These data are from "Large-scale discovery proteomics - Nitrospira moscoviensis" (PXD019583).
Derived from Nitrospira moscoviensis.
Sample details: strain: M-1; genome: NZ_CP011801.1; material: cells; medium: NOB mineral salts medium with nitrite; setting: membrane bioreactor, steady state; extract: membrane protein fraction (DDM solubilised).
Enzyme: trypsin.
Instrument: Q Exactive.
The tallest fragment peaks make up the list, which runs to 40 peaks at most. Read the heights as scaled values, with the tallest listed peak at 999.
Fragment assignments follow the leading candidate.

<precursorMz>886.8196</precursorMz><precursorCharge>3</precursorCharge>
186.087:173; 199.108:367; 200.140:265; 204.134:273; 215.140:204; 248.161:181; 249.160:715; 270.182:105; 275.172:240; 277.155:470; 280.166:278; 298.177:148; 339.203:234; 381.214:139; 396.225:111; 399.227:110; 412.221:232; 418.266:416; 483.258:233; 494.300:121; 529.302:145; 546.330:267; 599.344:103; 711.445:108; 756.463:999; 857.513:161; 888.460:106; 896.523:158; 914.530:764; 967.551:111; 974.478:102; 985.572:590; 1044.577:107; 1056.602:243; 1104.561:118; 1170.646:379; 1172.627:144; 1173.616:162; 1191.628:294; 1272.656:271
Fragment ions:
| m/z | ion |
|---|---|
| 248.16 | y2 +TK |
| 418.27 | y4 +GL |
| 546.33 | y5 +Q |
| 756.46 | y7 +PL |
| 857.51 | y8 +T |
| 914.53 | y9 +G |
| 985.57 | y10 +A |
| 1056.60 | y11 +A |
| 1170.65 | y12 +N |
| 200.14 | b2 +AK |
| 249.16 | b5++ +PTV |
| 711.45 | b7 +TL |
| 1191.63 | b11 |
| 529.30 | y5-NH3 |
| 896.52 | y9-H2O |
| 967.55 | y10-H2O |
| 1172.63 | y23-H2O++ |
| 280.17 | b3-NH3 |
| 381.21 | b4-NH3 |
| 1044.58 | b10-H2O |
| 1173.62 | b11-H2O |
| 186.09 | internal-NA |
| 199.11 | internal-PT |
| 215.14 | internal-TL |
| 298.18 | internal-PTV |
| 339.20 | internal-PLQ |
| 396.23 | internal-PLQG |
| 399.23 | internal-PTVT |
| 412.22 | internal-PTVN |
| 483.26 | internal-PTVNA |
| 599.34 | internal-PTVTLS |
Assignment: AKPTVTLSYTEPTVNAAGTPLQGLTK
P(correct): 0.99
Alternative assignments: n/a
Modifications: none; Precursor mass error: +3.5 ppm; Explained intensity: 83%; Cleavages seen: 13 of 25; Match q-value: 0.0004; Protein: Uncharacterized protein (NITMOv2_4307, A0A0K2GI88); Organism: Nitrospira moscoviensis; Neutral mass: 2657.437 Da